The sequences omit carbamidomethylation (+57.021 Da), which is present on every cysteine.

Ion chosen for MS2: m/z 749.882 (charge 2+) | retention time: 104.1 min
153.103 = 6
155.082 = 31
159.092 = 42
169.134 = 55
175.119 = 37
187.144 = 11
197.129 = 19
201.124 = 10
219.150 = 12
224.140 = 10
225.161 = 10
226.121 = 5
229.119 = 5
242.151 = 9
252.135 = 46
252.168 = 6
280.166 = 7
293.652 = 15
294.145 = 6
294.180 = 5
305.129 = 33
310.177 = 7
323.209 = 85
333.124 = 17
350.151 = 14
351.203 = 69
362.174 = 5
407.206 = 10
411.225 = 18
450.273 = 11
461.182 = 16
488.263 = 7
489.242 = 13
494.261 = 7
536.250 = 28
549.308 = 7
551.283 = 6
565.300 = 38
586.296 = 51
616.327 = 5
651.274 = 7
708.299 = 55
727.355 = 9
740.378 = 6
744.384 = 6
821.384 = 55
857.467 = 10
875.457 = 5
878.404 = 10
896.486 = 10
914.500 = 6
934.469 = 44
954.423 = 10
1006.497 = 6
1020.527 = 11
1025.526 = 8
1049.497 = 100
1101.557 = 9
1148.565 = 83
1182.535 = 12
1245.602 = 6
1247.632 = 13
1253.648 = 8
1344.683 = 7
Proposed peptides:
1) [+26.0157]-AGPVVDILGDEMTR, probability 90%
Calculated mass: 1497.7497 Da
Share of listed intensity explained: 65%
Bonds covered: 11 of 13
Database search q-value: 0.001
Source protein: Isocitrate dehydrogenase [NADP] (692823, Q2F681)
Position in protein: 6-19
Species: Bombyx mori
Neutral mass: 1497.749 Da
Order not shown by the fragments: A1-G2, M12-T13
Fragment annotation: 155.082 -> b2 | 169.134 -> internal-PV-CO | 175.119 -> y1 | 197.129 -> internal-PV | 201.124 -> internal-DI-CO | 224.140 -> a3 | 229.119 -> internal-DI | 252.135 -> b3 | 323.209 -> a4 | 351.203 -> b4 | 407.206 -> y3 | 411.225 -> internal-PVVD | 450.273 -> b5 | 536.250 -> y4 | 565.300 -> b6 | 651.274 -> y5 | 708.299 -> y6 | 821.384 -> y7 | 934.469 -> y8 | 1049.497 -> y9 | 1148.565 -> y10 | 1247.632 -> y11 | 1344.683 -> y12

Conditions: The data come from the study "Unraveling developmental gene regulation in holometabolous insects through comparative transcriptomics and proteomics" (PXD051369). organism=Bombyx mori. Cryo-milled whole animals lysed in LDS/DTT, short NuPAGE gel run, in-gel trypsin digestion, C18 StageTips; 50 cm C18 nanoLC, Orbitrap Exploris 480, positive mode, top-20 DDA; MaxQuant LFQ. Enzymatic digestion was performed using trypsin. Fragmentation was carried out by HCD, with Orbitrap Exploris 480 as the instrument.